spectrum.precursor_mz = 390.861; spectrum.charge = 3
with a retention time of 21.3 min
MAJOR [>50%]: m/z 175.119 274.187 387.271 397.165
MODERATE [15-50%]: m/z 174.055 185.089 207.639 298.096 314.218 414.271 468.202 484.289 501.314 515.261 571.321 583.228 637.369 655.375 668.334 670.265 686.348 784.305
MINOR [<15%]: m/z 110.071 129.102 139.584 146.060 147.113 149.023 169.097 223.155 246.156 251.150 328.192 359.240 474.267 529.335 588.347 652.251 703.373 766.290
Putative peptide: HC(+57.02)VADSNIVR, probability 99%
Modifications: carbamidomethylation on C2; Elemental formula: C47H79N17O16S; Explained intensity: 63%; Bond coverage: 8 of 9
Peak labels:
274.187 y2
397.165 b3
387.271 y3
175.119 y1
583.228 b5
468.202 b4
501.314 y4
298.096 b2
571.321 y5-NH3
784.305 b7
686.348 y6-NH3
670.265 b6
484.289 y4-NH3
110.071 H immonium
588.347 y5
766.290 b7-H2O
703.373 y6
652.251 b6-H2O

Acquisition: The sample: run type: standard. Fragmentation: HCD. The sample consists of synthetic peptides.